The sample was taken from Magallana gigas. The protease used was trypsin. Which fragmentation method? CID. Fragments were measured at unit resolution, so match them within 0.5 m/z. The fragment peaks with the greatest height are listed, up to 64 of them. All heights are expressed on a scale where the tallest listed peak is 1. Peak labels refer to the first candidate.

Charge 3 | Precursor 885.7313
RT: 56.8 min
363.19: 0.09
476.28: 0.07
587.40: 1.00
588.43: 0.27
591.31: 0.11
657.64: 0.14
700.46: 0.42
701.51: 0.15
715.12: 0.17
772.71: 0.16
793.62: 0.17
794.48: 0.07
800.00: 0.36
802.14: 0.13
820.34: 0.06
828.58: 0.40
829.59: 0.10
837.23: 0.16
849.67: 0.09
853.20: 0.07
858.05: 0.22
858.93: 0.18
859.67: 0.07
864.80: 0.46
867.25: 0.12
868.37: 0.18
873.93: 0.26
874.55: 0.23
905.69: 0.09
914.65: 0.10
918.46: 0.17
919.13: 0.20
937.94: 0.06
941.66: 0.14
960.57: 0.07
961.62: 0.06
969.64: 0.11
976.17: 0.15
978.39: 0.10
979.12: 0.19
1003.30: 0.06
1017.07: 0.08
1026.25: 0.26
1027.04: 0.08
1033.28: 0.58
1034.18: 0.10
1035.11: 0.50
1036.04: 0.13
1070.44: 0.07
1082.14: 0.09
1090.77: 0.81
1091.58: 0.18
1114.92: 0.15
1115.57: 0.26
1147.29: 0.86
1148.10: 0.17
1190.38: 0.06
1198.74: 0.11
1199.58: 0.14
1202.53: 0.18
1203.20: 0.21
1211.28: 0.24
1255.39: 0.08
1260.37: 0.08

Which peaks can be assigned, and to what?
587.40 = y5 | 700.46 = y6 +L | 828.58 = y7 +Q | 941.66 = y8 +L | 1070.44 = y9 +E | 657.64 = y11++ +KD | 715.12 = y12++ +D | 772.71 = y13++ +D | 918.46 = y15++ +YE | 976.17 = y16++ +D | 1033.28 = y17++ +N | 1090.77 = y18++ +D | 1147.29 = y19++ +L | 1211.28 = y20++ +Q | 363.19 = b3 +M[+15.9949]SQ | 476.28 = b4 +L | 591.31 = b5 +D | 820.34 = b7 +ND | 793.62 = b13++ | 858.05 = b14++ +E | 914.65 = b15++ +L | 978.39 = b16++ +Q | 1035.11 = b17++ +L | 969.64 = b16-H2O++ | 588.43 = y5 isotope | 701.51 = y6 isotope | 829.59 = y7 isotope

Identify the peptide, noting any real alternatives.
M[+15.9949]SQLDNDYEDDKDELQLPEVSR
Reliability: almost certain
Could also be: none found

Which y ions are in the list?
y5, y6, y7, y8, y9, y11, y12, y13, y15, y16, y17, y18, y19 and y20.

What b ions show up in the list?
b3, b4, b5, b7, b13, b14, b15, b16 and b17.

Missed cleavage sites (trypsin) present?
1 found, after K12.

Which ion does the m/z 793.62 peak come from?
For m/z 793.62, the assignment is b13++: the first 13 residues (MSQLDNDYEDDKD), charge 2+.